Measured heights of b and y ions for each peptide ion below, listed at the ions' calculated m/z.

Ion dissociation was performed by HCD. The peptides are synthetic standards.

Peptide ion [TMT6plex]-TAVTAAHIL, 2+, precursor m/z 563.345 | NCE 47
245.186 20 y2
331.218 210 b1
382.245 20 y3
402.255 490 b2
501.323 539 b3
602.371 869 b4
673.408 999 b5
744.445 440 b6

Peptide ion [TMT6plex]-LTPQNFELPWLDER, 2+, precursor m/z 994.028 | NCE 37
175.119 290 y1
304.162 999 y2
343.254 629 b1
419.188 60 y3
444.302 559 b2
532.273 30 y4
669.413 70 b4
718.352 20 y5
783.456 90 b5
815.405 200 y6
928.489 120 y7
930.525 50 b6
1057.531 30 y8
1059.567 160 b7
1172.651 90 b8
1204.600 40 y9
1318.643 40 y10
1446.701 10 y11
1543.754 160 y12
1644.802 40 y13
1683.894 10 b12
1812.937 10 b13

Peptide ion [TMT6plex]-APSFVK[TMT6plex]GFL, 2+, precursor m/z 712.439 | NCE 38
301.207 999 b1
398.260 20 b2
485.292 40 b3
544.847 120 b6++
562.339 50 y8++
573.358 90 b7++
632.361 100 b4
646.892 90 b8++
693.450 170 y4
731.429 80 b5
792.518 60 y5
939.586 30 y6
1026.619 40 y7
1123.671 340 y8

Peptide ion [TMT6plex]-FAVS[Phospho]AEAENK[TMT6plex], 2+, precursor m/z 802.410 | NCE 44
376.276 300 y1
377.239 999 b1
448.276 749 b2
490.319 220 y2
547.344 180 b3
619.361 80 y3
690.398 110 y4
819.441 40 y5
890.478 30 y6

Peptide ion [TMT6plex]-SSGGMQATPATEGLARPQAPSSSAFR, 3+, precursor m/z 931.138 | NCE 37
175.119 999 y1
317.202 428 b1
322.187 71 y2
393.224 71 y3
404.234 214 b2
461.256 143 b3
480.257 71 y4
518.277 571 b4
649.318 571 b5
722.886 642 y14++
751.373 428 y7
777.376 642 b6
822.410 214 y8
848.413 571 b7
872.946 214 b16++
873.450 214 y17++
921.472 285 b17++
921.977 357 y18++
949.461 785 b8
950.469 428 y9
972.500 143 y19++
1008.019 214 y20++
1047.522 928 y10
1072.048 71 y21++
1117.551 71 b10
1194.590 71 y24++
1238.106 143 y25++
1309.148 214 b25++
1347.641 71 b12

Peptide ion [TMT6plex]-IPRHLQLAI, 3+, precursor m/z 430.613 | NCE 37
132.102 160 y1
203.139 50 y2
298.708 40 b3++
343.254 80 b1
367.237 170 b4++
423.779 300 b5++
487.809 999 b6++
544.351 180 b7++
579.869 40 b8++
596.408 30 b3
846.551 10 b5
974.610 20 b6

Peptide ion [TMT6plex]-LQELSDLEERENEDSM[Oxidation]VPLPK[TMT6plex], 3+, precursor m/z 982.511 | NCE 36
343.254 177 b1
376.276 81 y1
471.313 113 b2
473.328 999 y2
586.413 48 y3
600.355 145 b3
683.465 516 y4
713.440 97 b4
721.888 32 b10++
782.534 48 y5
786.409 32 b11++
800.472 48 b5
830.432 16 y12++
843.431 16 b12++
894.954 48 y13++
907.952 64 b13++
915.498 290 b6
965.466 403 b14++
1008.982 113 b15++
1016.017 48 y15++
1016.601 48 y7
1028.583 64 b7
1073.530 145 y16++
1082.499 64 b16++
1132.033 48 b17++
1157.625 129 b8
1237.102 32 b19++
1238.110 32 y19++
1286.668 64 b9

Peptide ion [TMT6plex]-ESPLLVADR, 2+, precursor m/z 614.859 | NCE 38
175.119 999 y1
290.146 50 y2
359.213 340 b1
361.183 60 y3
446.245 280 b2
460.251 50 y4
543.298 20 b3
573.336 50 y5
656.382 430 b4
686.420 20 y6
769.466 400 b5
783.472 160 y7
868.534 120 b6
870.504 210 y8
939.571 40 b7
1054.598 160 b8

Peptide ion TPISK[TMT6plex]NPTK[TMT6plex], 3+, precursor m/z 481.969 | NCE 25
199.108 140 b2
287.692 330 y3++
312.192 120 b3
344.713 40 y4++
376.276 170 y1
378.744 320 b5++
399.224 40 b4
435.766 589 b6++
477.323 140 y2
484.292 30 b7++
523.342 220 y5++
534.816 30 b8++
566.858 799 y6++
574.376 999 y3
623.400 310 y7++
671.927 40 y8++
688.419 290 y4
756.482 30 b5
870.525 100 b6